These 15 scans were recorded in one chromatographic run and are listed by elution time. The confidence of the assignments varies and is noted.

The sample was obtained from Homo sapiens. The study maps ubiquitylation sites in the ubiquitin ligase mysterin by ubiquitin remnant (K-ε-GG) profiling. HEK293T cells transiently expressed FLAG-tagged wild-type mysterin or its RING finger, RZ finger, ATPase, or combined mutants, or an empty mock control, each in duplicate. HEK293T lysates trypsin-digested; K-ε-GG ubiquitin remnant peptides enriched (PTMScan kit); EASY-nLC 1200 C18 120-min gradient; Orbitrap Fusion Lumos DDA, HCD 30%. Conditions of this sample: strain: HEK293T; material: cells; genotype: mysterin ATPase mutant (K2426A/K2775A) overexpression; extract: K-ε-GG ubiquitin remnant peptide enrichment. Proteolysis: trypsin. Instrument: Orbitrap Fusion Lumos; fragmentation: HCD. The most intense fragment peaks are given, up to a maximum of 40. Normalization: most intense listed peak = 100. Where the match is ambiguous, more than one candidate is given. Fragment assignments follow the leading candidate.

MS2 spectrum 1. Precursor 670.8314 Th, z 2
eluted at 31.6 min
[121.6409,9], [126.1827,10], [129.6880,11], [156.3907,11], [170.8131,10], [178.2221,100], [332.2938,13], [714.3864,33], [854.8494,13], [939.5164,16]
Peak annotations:
714.3864: y5
939.5164: y8
Peptide matches:
  SAQDGPAPAEK(gg)R, tentative, 60%
Precursor neutral mass: 1339.648 Da

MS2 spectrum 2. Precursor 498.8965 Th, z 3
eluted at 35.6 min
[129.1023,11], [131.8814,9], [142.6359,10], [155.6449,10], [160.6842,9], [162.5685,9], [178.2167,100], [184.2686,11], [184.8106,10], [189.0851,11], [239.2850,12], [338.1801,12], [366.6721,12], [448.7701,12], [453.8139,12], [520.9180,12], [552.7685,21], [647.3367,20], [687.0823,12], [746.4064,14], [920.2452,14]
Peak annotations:
552.7685: y8++
647.3367: y4
746.4064: y5
189.0851: b2
129.1023: y1-H2O
Peptide matches:
  TSSDPTC(cam)VEK(gg)EK, good, 85%
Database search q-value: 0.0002; Protein: Exportin-1 (XPO1, O14980); Precursor neutral mass: 1493.668 Da; Stretches of unproven order: T1-S2, S3-D4, P5-C7, E9-K12

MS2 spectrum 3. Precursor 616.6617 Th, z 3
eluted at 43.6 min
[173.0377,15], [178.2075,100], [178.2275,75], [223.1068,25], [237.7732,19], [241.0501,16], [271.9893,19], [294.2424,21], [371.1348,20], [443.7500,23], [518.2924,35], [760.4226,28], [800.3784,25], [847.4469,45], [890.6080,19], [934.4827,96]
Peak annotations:
934.4827: y7
847.4469: y6
518.2924: y3
760.4226: y5
Peptide matches:
  SKDKLDQVSSEIK(gg)EK, good, 85%
  SKDKLDQVSSEIKEK(gg), speculative, 5%
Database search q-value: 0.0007; Protein: Very-long-chain 3-oxoacyl-CoA reductase (HSD17B12, Q53GQ0); Precursor neutral mass: 1846.963 Da; Stretches of unproven order: S1-V8, E11-I12, K13-K15

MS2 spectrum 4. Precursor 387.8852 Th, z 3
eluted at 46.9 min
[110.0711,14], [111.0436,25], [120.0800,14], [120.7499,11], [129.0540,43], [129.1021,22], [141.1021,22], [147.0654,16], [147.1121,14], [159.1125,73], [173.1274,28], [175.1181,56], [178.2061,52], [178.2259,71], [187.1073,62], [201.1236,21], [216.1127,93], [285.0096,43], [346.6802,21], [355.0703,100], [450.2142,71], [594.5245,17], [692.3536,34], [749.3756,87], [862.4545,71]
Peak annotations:
749.3756: y6
450.2142: y4
862.4545: y7
175.1181: y1
692.3536: y5
173.1274: a2
201.1236: b2
346.6802: y5++
Peptide matches:
  ISVLGK(gg)GSMR, firm, 99%
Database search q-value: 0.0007; Protein: KH domain-containing, RNA-binding, signal transduction-associated protein 1 (KHDRBS1, Q07666); Precursor neutral mass: 1160.634 Da; Stretches of unproven order: I1-S2, G7-M9

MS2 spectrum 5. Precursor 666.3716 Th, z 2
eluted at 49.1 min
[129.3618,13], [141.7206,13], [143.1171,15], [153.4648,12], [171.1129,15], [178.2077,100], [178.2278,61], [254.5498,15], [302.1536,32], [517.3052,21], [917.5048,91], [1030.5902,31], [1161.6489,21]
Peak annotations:
917.5048: y7
302.1536: b3
1030.5902: y8
517.3052: y3
143.1171: a2
171.1129: b2
Peptide matches:
  AVMISAIEK(gg)QK, good, 85%
  AVMISAIEKQK(gg), speculative, 5%
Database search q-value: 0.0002; Protein: Splicing factor 3B subunit 3 (SF3B3, Q15393); Precursor neutral mass: 1330.729 Da; Stretches of unproven order: A1-V2, S5-E8, K9-K11

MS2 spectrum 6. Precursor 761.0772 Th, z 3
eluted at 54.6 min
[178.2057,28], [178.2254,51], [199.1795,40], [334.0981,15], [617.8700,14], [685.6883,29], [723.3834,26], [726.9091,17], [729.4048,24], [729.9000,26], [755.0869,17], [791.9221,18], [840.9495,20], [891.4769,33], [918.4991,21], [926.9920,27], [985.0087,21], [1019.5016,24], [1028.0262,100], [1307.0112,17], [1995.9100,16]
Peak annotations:
1028.0262: y18++
199.1795: a2
891.4769: y15++
685.6883: y18+++
926.9920: y16++
723.3834: y19+++
1019.5016: y18-NH3++
918.4991: y16-NH3++
840.9495: y14++
726.9091: y12++
755.0869: p-H2O+++
Peptide matches:
  LLSDATVEK(gg)DESHAGKVVLR, tentative, 60%
  LLSDATVEKDESHAGK(gg)VVLR, speculative, 30%
Protein: Protein FAM50A (FAM50A, Q14320); Precursor neutral mass: 2280.210 Da

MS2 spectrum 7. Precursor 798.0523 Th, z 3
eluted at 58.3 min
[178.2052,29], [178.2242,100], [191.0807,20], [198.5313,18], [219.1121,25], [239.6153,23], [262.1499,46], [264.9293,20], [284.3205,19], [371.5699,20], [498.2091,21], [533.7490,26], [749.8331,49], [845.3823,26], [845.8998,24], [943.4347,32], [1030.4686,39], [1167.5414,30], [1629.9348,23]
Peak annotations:
262.1499: y2
1030.4686: y9
943.4347: y8
845.3823: y16++
219.1121: b2
Peptide matches:
  AFELK(gg)GHSAAVHSFAFSNDSR, good, 90%
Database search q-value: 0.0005; Protein: Transducin beta-like protein 2 (TBL2, Q9Y4P3); Precursor neutral mass: 2391.135 Da; Stretches of unproven order: A1-F2, E3-K5, G6-H12, F14-D19, S20-R21

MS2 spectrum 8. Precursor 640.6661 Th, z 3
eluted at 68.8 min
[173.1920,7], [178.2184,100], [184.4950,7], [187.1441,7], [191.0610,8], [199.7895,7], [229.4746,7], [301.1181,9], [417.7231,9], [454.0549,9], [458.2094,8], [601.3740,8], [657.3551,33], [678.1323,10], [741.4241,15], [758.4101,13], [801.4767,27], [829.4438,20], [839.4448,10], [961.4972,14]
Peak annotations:
801.4767: y7
839.4448: y13++
601.3740: y5
187.1441: y3++
Peptide matches:
  NQLNEDYK(gg)TVNNLLK, good, 90%
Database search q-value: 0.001; Protein: Ubiquitin carboxyl-terminal hydrolase 48 (USP48, Q86UV5); Precursor neutral mass: 1918.976 Da; Stretches of unproven order: N1-Q2, L3-K8, T9-V10, L13-K15

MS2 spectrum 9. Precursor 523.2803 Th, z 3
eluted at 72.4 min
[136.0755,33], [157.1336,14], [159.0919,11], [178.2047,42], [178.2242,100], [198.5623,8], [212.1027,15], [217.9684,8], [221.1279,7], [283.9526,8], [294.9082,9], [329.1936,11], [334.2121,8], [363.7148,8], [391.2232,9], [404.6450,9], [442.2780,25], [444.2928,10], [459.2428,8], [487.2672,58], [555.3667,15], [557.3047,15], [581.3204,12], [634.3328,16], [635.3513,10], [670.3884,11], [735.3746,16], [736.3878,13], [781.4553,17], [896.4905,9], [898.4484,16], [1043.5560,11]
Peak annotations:
487.2672: y4
136.0755: immonium Y
634.3328: y5
898.4484: y7
735.3746: y6
557.3047: b4
670.3884: b5
159.0919: immonium W
459.2428: b7-NH3++
Peptide matches:
  SNK(gg)LLYTFPGWK, good, 90%
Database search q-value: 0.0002; Protein: WD repeat-containing protein 36 (WDR36, Q8NI36); Precursor neutral mass: 1566.819 Da; Stretches of unproven order: S1-L4, P9-K12

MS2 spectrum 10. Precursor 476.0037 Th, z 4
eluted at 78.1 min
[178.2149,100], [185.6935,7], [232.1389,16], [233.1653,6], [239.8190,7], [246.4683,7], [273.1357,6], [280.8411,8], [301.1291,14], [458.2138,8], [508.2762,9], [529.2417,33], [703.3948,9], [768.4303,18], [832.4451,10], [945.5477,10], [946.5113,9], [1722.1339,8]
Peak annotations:
529.2417: b4
301.1291: b2
832.4451: y5
703.3948: y4
273.1357: a2
Peptide matches:
  HYLDINTVLEK(gg)WQK, good, 85%
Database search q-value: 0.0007; Protein: E3 ubiquitin-protein ligase RNF213 (RNF213, Q63HN8); Precursor neutral mass: 1899.986 Da; Stretches of unproven order: H1-Y2, L3-D4, I5-L9, K11-K14

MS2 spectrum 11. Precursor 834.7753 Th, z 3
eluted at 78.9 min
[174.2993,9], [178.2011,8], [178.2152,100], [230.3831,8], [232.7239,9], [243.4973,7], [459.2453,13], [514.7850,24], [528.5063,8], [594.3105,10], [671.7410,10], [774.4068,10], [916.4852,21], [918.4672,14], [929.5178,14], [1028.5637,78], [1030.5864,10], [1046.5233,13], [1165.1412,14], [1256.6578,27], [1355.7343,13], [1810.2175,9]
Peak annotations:
1028.5637: y9
1256.6578: y11
514.7850: y9++
918.4672: b7
1355.7343: y12
1046.5233: b8
Peptide matches:
  M(ox)K(gg)TILSNQTVDIPENVDITLK, good, 90%
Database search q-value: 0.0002; Protein: Large ribosomal subunit protein uL6 (RPL9, P32969); Precursor neutral mass: 2501.304 Da; Stretches of unproven order: M1-N7, D11-I12, P13-K21

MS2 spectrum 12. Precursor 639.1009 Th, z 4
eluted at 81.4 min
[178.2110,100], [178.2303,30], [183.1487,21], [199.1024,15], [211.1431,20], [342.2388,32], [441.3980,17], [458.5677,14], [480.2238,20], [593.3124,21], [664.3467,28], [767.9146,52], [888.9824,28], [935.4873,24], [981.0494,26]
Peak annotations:
767.9146: y13++
664.3467: b6
888.9824: y14++
981.0494: y16++
593.3124: b5
480.2238: b4
Peptide matches:
  HDNIIAIK(gg)DILRPTVPYGEFK, good, 85%
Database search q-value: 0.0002; Protein: Mitogen-activated protein kinase 7 (MAPK7, Q13164); Precursor neutral mass: 2552.374 Da; Stretches of unproven order: H1-I4, D9-K21

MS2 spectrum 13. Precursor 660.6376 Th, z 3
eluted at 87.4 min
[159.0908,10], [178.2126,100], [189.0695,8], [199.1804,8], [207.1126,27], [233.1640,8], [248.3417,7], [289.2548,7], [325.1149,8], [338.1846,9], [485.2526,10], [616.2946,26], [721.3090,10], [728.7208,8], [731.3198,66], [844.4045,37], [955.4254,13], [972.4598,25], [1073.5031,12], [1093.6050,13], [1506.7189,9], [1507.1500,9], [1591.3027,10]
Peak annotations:
731.3198: y5
844.4045: y6
207.1126: a2
616.2946: y4
972.4598: y7
955.4254: y7-NH3
1073.5031: y8
721.3090: b5
159.0908: immonium W
485.2526: y3
338.1846: y2
Peptide matches:
  SFK(gg)DEWTQLDMFYR, firm, 99%
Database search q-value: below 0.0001; Protein: L-aminoadipate-semialdehyde dehydrogenase-phosphopantetheinyl transferase (AASDHPPT, Q9NRN7); Precursor neutral mass: 1978.891 Da; Stretches of unproven order: S1-E5, Y13-R14

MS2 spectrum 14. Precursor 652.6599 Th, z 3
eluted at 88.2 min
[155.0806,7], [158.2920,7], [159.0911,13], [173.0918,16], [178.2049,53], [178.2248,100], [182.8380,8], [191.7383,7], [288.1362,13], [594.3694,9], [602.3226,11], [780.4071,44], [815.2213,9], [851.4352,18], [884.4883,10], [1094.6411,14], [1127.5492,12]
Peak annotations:
780.4071: y6
851.4352: y7
173.0918: a2
159.0911: immonium W
1127.5492: y9
Peptide matches:
  AEWSK(gg)LFEAPNFFQK, tentative, 60%
Precursor neutral mass: 1954.958 Da

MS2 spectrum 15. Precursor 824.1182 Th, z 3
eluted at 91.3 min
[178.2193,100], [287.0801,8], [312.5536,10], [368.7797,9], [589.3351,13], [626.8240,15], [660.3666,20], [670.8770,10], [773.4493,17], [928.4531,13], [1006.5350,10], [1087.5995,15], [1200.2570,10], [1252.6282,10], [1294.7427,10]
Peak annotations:
660.3666: y5
773.4493: y6
1087.5995: y9
626.8240: b11-H2O++
589.3351: y4
928.4531: b8
1006.5350: y17-NH3++
1252.6282: b11-H2O
Peptide matches:
  ELAKVEEEIQTLSQVLAAK(gg)EK, good, 85%
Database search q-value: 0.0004; Protein: Tumor protein D52 (TPD52, P55327); Precursor neutral mass: 2469.333 Da; Stretches of unproven order: E1-E8, I9-L12, S13-V15, A18-K21